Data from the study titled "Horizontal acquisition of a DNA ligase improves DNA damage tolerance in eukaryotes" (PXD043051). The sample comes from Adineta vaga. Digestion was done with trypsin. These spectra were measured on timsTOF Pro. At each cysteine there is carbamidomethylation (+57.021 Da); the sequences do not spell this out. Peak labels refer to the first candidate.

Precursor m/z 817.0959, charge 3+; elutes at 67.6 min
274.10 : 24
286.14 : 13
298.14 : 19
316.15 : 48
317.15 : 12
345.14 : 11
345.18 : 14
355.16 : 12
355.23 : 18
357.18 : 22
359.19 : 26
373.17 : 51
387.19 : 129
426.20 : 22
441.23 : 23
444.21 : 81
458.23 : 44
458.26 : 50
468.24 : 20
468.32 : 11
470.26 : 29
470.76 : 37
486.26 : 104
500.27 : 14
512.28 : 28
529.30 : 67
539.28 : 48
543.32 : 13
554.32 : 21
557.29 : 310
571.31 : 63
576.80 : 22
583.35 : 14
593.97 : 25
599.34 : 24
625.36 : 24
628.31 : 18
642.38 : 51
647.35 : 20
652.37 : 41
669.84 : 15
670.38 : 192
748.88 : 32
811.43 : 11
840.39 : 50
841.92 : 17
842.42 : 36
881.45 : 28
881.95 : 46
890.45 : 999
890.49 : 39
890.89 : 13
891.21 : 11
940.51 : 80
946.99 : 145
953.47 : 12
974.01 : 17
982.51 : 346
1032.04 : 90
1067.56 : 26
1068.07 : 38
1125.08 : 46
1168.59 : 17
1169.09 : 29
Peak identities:
274.10: int(SDA)
286.14: int(DAV)
298.14: b3-H2O
316.15: b3
345.18: int(SVSA)
355.23: int(AVAI)
357.18: int(DAVA)
359.19: a4
373.17: int(SDAV)
387.19: b4
458.26: a5
468.24: b5-H2O
470.76: y7++
486.26: b5
529.30: a6
539.28: b6-H2O
557.29: b6
576.80: y9++
628.31: int(PSVSAW)
642.38: a7
647.35: y5
652.37: b7-H2O
669.84: y10++
670.38: b7
748.88: y12++
841.92: y14++
881.45: y15-H2O++
881.95: y15-NH3++
890.45: y15++
940.51: y7
946.99: y16++
974.01: y17-NH3++
982.51: y17++
1032.04: y18++
1067.56: y19++
1068.07: y19++ M+1
1125.08: y20++
1168.59: y21++
1169.09: y21++ M+1
Best match: LSDAVAIPSVSAWPDHRPEVFR
Match probability: 99%
PTMs: none
Theoretical neutral mass: 2448.2550 Da
Precursor error: +4.4 ppm
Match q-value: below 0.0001
Observed mass: 2448.266 Da